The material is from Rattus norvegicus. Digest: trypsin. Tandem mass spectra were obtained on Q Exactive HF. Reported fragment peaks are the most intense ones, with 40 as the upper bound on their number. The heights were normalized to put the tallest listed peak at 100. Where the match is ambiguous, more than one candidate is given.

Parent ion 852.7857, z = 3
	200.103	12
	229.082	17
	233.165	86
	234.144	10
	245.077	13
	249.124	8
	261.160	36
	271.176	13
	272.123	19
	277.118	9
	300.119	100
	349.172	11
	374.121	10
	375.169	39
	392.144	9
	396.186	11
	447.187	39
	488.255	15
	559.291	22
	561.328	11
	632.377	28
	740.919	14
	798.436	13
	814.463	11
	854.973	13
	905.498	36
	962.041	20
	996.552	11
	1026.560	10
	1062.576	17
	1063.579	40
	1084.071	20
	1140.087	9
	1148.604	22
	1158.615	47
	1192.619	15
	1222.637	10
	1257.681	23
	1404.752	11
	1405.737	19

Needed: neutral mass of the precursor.
By the relation M = (m/z − 1.00728) × 3, M is 2555.335 Da.

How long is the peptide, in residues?
Length: 21 residues.

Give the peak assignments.
a2+ = 233.17 | int ED = 245.08 | int FE-CO = 249.12 | b2+ = 261.16 | int FE = 277.12 | int EDE = 374.12 | y2+ = 375.17 | int FED = 392.14 | y3+ = 488.26 | y4+ = 559.29 | y12++ = 740.92 | y13++ = 798.44 | y14++ = 854.97 | y15++ = 905.50 | y16++ = 962.04 | y8+ = 996.55 | y17++ = 1026.56 | y18++ = 1084.07 | y19-NH3++ = 1140.09 | y19++ = 1148.60

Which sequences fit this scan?
LFEDELTLDNLTRPQLVALC[+125.0477]K
Confidence in the match: 99%
Next best: none in contention

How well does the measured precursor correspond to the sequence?
The mass error is +1.9 ppm, as the calculated m/z is 852.7841.

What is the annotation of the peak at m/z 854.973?
Peak m/z 854.973 -> y14++: the last 14 residues (LDNLTRPQLVALCK), charge 2+.

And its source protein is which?
Mitochondrial proton/calcium exchanger protein (Letm1, Q5XIN6), residues 310 to 330.